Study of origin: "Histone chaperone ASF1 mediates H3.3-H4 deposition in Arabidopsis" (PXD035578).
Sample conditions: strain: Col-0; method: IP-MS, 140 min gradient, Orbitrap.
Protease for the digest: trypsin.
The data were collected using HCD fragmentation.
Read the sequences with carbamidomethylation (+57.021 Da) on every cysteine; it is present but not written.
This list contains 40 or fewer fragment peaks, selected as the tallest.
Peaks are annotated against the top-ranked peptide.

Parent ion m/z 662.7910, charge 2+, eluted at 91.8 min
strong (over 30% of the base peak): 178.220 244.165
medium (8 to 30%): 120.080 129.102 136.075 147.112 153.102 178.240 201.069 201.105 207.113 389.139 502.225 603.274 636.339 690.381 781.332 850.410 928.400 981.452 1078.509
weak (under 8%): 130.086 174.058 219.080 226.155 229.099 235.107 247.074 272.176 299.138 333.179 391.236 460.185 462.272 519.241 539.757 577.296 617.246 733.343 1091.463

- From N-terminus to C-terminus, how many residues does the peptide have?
  Residue count: 11.

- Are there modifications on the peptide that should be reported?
  No, none to report.

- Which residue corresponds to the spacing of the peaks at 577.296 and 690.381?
  Delta = 113.085; match: leucine or isoleucine (L/I) (residue mass 113.084).

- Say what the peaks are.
  147.112 = y(1); 244.165 = y(2); 391.236 = y(3); 462.272 = y(4); 577.296 = y(5); 690.381 = y(6); 850.410 = y(7); 981.452 = y(8); 1078.509 = y(9); 539.757 = y(9)^2; 247.074 = b(2); 129.102 = y(1)-18; 130.086 = y(1)-17; 226.155 = y(2)-18; 219.080 = a(2); 460.185 = internal-CLDA; 617.246 = internal-PMCLD; 120.080 = Imm-F

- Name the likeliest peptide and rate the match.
  MDPMCLDAFPK
How sure: 0.99
Alternative assignments: n/a

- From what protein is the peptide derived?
  Glutathione S-transferase class-mu 26 kDa isozyme (P08515, Schistosoma japonicum), residues 165 to 175.

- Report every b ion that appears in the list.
  b2.